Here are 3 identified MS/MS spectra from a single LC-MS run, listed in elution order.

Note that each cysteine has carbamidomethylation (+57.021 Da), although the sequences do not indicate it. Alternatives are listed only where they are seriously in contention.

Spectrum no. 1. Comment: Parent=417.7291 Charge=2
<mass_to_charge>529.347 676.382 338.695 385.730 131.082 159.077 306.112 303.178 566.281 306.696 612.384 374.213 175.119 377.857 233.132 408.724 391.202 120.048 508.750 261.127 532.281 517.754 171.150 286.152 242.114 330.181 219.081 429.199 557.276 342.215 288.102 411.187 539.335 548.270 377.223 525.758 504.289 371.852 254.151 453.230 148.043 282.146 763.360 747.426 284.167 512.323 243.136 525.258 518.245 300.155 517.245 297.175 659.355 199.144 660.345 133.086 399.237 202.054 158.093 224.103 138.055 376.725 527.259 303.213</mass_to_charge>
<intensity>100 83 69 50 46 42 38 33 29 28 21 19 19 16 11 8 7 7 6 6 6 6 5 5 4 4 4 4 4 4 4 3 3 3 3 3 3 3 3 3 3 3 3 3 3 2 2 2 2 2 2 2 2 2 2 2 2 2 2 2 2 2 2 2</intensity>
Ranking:
- SAM[+15.9949]ILQR (90%)
- SAM[+15.9949]LLQR (10%)
Leucine and isoleucine cannot be told apart here.
Calculated monoisotopic mass: 833.4429 Da
Ion assignments, taking the likeliest candidate: 529.35 is y(4); 676.38 is y(5); 338.70 is y(5)²⁺; 385.73 is precursor-CH4SO²⁺; 131.08 is a(2); 159.08 is b(2); 306.11 is b(3); 303.18 is y(2); 306.70 is y(5)-CH4SO²⁺; 612.38 is y(5)-CH4SO; 374.21 is y(6)²⁺; 175.12 is y(1); 233.13 is int(M[+15.9949]I-CO); 408.72 is precursor-H2O²⁺; 261.13 is int(M[+15.9949]I); 532.28 is b(5); 286.15 is y(2)-NH3; 242.11 is b(3)-CH4SO; 330.18 is y(5)-NH3²⁺; 219.08 is int(AM[+15.9949]); 342.22 is y(6)-CH4SO²⁺; 288.10 is b(3)-H2O; 504.29 is a(5); 747.43 is y(6); 512.32 is y(4)-NH3; 659.36 is y(5)-NH3; 660.35 is b(6); 399.24 is y(3)-NH3; 158.09 is y(1)-NH3

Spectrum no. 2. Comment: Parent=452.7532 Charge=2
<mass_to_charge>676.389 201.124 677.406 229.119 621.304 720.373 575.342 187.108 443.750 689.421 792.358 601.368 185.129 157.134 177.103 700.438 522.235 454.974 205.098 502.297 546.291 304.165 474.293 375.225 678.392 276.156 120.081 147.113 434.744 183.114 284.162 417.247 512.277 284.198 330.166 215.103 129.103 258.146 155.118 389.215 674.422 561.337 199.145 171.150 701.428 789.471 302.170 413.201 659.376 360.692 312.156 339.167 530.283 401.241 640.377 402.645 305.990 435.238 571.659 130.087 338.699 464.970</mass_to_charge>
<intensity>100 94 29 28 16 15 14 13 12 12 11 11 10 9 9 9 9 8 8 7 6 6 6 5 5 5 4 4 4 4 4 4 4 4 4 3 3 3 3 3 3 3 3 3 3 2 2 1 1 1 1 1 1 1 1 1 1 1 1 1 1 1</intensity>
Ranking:
- N[+0.9840]ITTVVEK (99%)
Calculated monoisotopic mass: 903.4913 Da
From protein: Exocyst complex component 6 (EXOC6, Q8TAG9)
Position in protein: 124-131
Ion assignments: 676.39 is y(6); 201.12 is a(2); 229.12 is b(2); 575.34 is y(5); 443.75 is precursor-H2O²⁺; 474.29 is y(4); 375.23 is y(3); 276.16 is y(2); 147.11 is y(1); 512.28 is b(5)-H2O; 330.17 is b(3); 129.10 is y(1)-H2O; 258.15 is y(2)-H2O; 199.15 is int(VV); 171.15 is int(VV-CO); 789.47 is y(7); 302.17 is a(3); 413.20 is b(4)-H2O; 312.16 is b(3)-H2O; 530.28 is b(5); 401.24 is int(TTVV); 130.09 is y(1)-NH3; 338.70 is y(6)²⁺

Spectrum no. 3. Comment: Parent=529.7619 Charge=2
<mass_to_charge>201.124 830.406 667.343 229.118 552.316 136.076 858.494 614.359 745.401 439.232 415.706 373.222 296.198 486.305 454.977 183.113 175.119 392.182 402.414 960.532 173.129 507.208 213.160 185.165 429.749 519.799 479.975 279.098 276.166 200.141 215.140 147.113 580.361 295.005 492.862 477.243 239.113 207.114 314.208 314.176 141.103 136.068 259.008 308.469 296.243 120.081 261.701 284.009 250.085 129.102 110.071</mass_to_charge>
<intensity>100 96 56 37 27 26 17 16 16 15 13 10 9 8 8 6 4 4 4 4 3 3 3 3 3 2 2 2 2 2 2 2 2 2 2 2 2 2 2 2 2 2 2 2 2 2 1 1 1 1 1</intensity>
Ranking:
- N[+0.9840]LYDLYTR (99%)
Calculated monoisotopic mass: 1057.5080 Da
From protein: Exocyst complex component 5 (EXOC5, O00471)
Position in protein: 306-313
Ion assignments: 201.12 is a(2); 830.41 is y(6); 667.34 is y(5); 229.12 is b(2); 552.32 is y(4); 136.08 is Imm-Y; 439.23 is y(3); 415.71 is y(6)²⁺; 175.12 is y(1); 392.18 is b(3); 507.21 is b(4); 279.10 is int(YD); 276.17 is y(2)

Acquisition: organism=Homo sapiens. The protein sample was treated with trypsin for digestion. Spectra were acquired by HCD fragmentation.